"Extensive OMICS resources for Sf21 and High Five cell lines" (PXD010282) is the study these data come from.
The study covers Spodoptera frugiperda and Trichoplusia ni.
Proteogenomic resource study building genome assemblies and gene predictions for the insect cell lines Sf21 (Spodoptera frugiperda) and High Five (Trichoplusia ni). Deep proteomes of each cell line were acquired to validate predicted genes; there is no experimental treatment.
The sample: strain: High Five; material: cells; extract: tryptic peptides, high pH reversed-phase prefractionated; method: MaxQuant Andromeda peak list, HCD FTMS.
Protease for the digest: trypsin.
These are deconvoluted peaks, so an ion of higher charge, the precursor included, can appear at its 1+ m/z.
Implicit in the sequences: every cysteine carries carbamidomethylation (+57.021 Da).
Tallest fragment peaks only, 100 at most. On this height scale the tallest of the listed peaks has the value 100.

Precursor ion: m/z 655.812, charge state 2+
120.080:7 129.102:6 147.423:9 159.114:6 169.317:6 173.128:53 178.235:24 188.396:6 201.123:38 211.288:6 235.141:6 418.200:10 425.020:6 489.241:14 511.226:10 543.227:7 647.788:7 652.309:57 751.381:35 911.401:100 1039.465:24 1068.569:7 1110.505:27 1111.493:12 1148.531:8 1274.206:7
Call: SLAQCVYAENR
Posterior probability: 99%
Other candidates: none found
PTMs: only the fixed ones; Elemental formula: C54H87N17O19S; Monoisotopic mass: 1309.6085 Da; Share of listed intensity explained: 75%; Cleavages seen: 7 of 10; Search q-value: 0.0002; Neutral mass: 1309.609 Da
Fragment ions: a2 173.128, b2 201.123, y3 418.200, y4 489.241, y8-H2O²⁺ 511.226, b5-NH3 543.227, y5 652.309, y6 751.381, y7 911.401, y8 1039.465, y9 1110.505